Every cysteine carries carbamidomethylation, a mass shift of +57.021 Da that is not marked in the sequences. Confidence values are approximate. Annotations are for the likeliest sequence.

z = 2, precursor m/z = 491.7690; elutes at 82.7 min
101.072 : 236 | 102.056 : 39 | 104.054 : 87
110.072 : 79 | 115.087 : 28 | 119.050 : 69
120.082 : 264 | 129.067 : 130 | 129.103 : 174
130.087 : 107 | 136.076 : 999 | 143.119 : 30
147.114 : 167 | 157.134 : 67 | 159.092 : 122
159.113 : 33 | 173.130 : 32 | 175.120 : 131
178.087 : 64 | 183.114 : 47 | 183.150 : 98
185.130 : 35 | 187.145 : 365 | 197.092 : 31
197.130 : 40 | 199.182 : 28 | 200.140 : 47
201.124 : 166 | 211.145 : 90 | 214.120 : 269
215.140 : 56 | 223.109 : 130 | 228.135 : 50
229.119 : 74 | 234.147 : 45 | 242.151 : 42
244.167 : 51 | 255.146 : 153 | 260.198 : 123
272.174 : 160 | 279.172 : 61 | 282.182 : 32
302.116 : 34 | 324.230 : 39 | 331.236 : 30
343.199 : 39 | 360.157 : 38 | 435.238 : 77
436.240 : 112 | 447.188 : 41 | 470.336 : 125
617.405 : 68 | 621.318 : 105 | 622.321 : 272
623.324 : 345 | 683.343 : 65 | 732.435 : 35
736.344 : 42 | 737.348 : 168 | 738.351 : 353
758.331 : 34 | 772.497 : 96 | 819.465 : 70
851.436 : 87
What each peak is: 147.114 -> y(1) +K, 260.198 -> y(2) +L, 470.336 -> y(4) +PI, 617.405 -> y(5) +F, 732.435 -> y(6) +D, 819.465 -> y(7) +S, 129.103 -> y(1)-18, 130.087 -> y(1)-17, 223.109 -> a(2), 324.230 -> PIL internal, 360.157 -> DFP internal, 447.188 -> SDFP internal, 120.082 -> immonium F, 136.076 -> immonium Y
First choice: YSDFPILK
ID confidence: 99%
Modifications: none; Calculated mass: 981.5171 Da; Precursor mass error: +6.4 ppm; Share of listed intensity explained: 32%; Bonds covered: 6 of 7; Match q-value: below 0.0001; Organism: Candida albicans; Measured neutral mass: 981.523 Da; Residues the ladder does not order: P5-I6

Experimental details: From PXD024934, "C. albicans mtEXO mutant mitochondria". The origin of the sample is Candida albicans. The sample: material: isolated mitochondria; extract: FASP trypsin digest. The protein sample was treated with trypsin for digestion. These are HCD spectra acquired on LTQ Orbitrap Elite.